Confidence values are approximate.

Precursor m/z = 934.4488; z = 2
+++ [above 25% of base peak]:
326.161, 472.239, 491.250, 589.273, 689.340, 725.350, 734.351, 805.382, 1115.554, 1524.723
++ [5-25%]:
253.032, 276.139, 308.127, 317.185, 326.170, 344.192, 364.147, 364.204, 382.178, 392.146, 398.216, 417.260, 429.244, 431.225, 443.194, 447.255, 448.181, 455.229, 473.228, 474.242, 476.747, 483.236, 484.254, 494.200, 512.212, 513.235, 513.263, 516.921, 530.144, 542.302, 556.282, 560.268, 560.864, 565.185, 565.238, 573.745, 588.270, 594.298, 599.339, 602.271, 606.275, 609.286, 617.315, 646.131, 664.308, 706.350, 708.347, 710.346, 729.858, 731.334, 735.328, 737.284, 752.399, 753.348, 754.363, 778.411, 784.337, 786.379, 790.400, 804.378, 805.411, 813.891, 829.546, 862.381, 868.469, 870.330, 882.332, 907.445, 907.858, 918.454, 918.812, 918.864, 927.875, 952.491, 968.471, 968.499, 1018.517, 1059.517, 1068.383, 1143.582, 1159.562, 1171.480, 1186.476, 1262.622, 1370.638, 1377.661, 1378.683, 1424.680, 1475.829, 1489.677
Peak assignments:
y6+	689.340
y7+	804.378
y9+	1018.517
y10+	1115.554
y11+	1262.622
y12+	1377.661
y13+	1524.723
b4+	491.250
b5+	606.275
b6+	753.348
y13-NH3++	754.363
b3-H2O+	326.170
b5-H2O+	588.270
b6-H2O+	735.328
a6+	725.350
int(DKLD)	472.239
Sequences that fit:
#1 EITFN(deam)FPTIDKLDGQE 0.90
PTMs: deamidation on N5 | Formula: C84H126N18O30 | Theoretical neutral mass: 1866.8887 Da | Share of listed intensity explained: 27% | Precursor neutral mass: 1866.883 Da

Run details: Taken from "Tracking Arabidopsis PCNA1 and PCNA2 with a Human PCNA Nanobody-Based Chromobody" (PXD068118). The sample was taken from Arabidopsis thaliana. Conditions of this sample: material: flower buds; genotype: pPCNA1-PCNA1-TagRFP expressing; treatment: pull-down with RFP-Trap; extract: formaldehyde cross-linked RFP-Trap immunoprecipitate. Digestion protease: trypsin. Spectra were acquired on timsTOF Pro 2.